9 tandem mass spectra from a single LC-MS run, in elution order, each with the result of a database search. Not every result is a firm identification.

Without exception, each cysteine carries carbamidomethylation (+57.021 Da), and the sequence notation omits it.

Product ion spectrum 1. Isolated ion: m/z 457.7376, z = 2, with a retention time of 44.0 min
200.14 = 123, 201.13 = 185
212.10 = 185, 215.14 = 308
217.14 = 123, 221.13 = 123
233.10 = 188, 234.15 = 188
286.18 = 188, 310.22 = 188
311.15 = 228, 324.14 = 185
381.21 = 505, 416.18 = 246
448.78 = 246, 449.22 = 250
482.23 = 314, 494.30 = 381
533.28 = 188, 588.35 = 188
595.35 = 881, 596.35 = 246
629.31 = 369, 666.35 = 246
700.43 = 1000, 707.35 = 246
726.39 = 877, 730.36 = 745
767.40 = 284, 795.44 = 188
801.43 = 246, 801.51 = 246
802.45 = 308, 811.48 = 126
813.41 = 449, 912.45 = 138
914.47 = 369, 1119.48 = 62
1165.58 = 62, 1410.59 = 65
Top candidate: TSMTIFSK
Posterior probability: 0.99
Close rivals: none found
PTMs: none; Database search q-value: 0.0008
Interpreted peaks:
mz,ion
595.35,y5+
726.39,y6+
381.21,y3+
813.41,y7+
494.30,y4+
914.47,prec+
449.22,prec-NH3++
234.15,y2+

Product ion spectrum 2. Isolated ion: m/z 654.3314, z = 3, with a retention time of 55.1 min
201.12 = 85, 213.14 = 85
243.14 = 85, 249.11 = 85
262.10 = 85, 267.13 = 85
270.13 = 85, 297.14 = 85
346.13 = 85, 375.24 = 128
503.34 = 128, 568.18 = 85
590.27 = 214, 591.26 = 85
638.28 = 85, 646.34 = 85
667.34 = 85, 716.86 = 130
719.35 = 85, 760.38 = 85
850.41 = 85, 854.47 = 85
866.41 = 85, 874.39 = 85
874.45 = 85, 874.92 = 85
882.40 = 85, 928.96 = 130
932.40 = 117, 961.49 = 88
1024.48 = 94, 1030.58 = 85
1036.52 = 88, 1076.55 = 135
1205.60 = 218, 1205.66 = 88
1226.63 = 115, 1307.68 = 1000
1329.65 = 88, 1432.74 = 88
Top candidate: NVDISNLEDTEIDKTVR
Posterior probability: 0.90
Close rivals: none found
PTMs: none; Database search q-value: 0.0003
Interpreted peaks:
mz,ion
1205.60,y10+
1076.55,y9+
716.86,y12++
375.24,y3+
503.34,y4+
1432.74,y12+
346.13,int EDT
760.38,y13++
874.45,y15++

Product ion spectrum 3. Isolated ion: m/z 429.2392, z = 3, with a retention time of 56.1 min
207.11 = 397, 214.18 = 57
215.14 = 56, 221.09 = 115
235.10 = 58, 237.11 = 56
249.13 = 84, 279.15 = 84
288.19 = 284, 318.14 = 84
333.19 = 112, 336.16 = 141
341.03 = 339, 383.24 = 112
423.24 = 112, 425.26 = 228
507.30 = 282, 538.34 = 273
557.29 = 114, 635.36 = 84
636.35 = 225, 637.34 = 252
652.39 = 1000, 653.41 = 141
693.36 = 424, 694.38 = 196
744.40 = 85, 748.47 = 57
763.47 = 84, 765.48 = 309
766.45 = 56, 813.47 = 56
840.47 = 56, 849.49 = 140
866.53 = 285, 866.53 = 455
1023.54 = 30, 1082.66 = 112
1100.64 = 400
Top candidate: GQSFTINLHLR
Posterior probability: 0.99
Close rivals: none found
PTMs: none; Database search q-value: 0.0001
Interpreted peaks:
mz,ion
652.39,y5+
1100.64,y9+
765.48,y6+
866.53,y7+
507.30,y8++
538.34,y4+
425.26,y3+
336.16,int SFT
849.49,y7-NH3+
383.24,y6++
423.24,prec-H2O+++
249.13,int FT
318.14,int SFT-H2O
635.36,y5-NH3+
215.14,int TI

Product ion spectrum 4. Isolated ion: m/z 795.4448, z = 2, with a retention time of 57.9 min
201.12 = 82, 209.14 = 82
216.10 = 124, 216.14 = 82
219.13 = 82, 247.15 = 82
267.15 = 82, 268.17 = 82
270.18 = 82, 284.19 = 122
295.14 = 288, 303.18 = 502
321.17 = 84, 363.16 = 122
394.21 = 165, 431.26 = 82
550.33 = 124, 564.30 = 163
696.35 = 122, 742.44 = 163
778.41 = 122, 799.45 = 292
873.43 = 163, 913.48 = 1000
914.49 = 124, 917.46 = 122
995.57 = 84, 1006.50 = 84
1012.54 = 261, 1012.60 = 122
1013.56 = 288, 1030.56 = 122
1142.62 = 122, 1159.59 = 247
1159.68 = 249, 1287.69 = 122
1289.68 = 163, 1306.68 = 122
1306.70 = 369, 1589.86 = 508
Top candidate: VAIFFVNGPVKDQR
Posterior probability: 0.90
Close rivals: none found
PTMs: none; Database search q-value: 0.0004
Interpreted peaks:
mz,ion
913.48,y8+
1589.86,prec+
303.18,y2+
1306.70,y11+
799.45,y7+
1012.54,y9+
1159.59,y10+
1289.68,y11-NH3+
284.19,b3+
1287.69,b12+
431.26,b4+

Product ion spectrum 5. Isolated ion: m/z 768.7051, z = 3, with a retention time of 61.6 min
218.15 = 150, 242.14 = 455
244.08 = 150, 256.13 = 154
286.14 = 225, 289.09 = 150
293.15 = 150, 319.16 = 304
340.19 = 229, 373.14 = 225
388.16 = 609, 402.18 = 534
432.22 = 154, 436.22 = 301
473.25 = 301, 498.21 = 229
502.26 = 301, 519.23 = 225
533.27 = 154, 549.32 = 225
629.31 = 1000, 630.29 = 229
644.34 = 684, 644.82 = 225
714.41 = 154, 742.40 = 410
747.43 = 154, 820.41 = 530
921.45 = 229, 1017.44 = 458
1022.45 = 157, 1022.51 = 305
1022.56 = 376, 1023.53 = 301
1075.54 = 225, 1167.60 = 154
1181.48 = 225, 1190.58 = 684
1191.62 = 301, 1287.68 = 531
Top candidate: LQCQVICDPPATTTWTLDGK
Posterior probability: 0.90
Close rivals: none found
PTMs: only the fixed ones; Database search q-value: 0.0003
Interpreted peaks:
mz,ion
629.31,b5+
644.34,y12++
388.16,int CQV
402.18,b3+
820.41,y7+
1017.44,b8+
742.40,b6+
1022.51,y9+
319.16,y3+
286.14,int LDG
1075.54,y10-H2O+

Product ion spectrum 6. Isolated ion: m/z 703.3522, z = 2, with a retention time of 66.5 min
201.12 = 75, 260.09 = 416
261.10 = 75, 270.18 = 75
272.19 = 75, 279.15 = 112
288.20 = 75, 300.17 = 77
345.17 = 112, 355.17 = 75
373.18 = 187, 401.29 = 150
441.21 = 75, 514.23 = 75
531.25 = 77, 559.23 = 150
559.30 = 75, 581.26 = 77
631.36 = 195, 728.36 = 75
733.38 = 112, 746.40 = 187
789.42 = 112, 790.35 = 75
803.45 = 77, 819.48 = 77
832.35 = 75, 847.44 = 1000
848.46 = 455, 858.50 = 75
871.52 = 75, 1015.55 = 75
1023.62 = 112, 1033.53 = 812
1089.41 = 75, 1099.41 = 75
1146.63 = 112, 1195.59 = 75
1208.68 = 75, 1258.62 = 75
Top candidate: SGDLWTDETLLR
Posterior probability: 0.90
Close rivals: none found
PTMs: none; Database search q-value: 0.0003
Interpreted peaks:
mz,ion
847.44,y7+
1033.53,y8+
260.09,b3+
373.18,b4+
746.40,y6+
401.29,y3+
1146.63,y9+
300.17,int LW
355.17,b4-H2O+

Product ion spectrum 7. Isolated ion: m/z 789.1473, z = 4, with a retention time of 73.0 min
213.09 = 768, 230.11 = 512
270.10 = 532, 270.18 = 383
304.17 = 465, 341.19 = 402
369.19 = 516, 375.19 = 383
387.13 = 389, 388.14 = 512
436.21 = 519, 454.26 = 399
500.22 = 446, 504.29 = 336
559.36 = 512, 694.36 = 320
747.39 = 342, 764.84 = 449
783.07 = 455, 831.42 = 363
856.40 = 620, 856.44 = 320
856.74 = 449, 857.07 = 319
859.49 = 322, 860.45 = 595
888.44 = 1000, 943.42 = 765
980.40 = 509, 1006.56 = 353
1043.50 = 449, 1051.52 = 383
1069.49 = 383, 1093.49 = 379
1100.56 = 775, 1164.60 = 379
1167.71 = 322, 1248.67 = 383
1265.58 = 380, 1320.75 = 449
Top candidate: GLVFGIPDGVLSLTQKPGNCPDGHFSVEGR
Posterior probability: 0.90
Close rivals: none found
PTMs: only the fixed ones; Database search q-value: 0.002
Interpreted peaks:
mz,ion
888.44,y8+
943.42,y17++
436.21,y8-NH3++
764.84,y14++
1043.50,y19++
270.18,b3+
831.42,y7+
856.44,b9+
694.36,y6+

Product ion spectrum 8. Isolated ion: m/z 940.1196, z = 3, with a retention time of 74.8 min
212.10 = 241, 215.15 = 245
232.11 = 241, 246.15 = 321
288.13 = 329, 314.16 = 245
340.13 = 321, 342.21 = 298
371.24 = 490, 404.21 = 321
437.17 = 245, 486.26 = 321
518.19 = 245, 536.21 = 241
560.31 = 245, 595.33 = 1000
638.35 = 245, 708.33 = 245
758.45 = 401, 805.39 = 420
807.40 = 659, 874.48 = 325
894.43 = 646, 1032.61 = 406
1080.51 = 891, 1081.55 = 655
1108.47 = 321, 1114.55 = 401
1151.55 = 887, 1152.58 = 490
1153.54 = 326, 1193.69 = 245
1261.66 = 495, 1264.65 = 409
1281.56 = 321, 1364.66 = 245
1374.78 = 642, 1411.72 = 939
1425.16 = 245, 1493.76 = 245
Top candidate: LDSSNNQGYEWIFLAWSPDHSPVR
Posterior probability: 0.90
Close rivals: none found
PTMs: none; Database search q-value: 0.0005
Interpreted peaks:
mz,ion
595.33,y5+
1411.72,y12+
1080.51,y9+
1151.55,y10+
807.40,y7+
894.43,y8+
371.24,y3+
1264.65,y11+
404.21,y7++
1108.47,b10+
536.21,int GYEW

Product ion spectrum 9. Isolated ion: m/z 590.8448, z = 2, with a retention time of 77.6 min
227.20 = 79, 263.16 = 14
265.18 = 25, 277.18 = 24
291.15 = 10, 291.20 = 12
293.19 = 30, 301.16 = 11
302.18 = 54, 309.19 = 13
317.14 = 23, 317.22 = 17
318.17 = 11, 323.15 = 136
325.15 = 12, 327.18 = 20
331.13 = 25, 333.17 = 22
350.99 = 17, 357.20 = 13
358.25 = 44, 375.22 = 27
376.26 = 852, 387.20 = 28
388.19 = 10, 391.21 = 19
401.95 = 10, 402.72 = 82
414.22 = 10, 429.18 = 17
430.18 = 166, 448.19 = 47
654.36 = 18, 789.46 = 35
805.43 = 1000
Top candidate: no peptide assigned

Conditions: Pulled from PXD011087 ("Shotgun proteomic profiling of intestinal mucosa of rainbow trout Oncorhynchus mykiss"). This one is from Oncorhynchus mykiss. Conditions of this sample: material: posterior intestinal mucosa; treatment: mock exposure (sterile tryptic soya broth); time: 3 days post exposure; extract: FASP tryptic digest. Cleaved with trypsin. Mass spectrometer: TripleTOF 5600.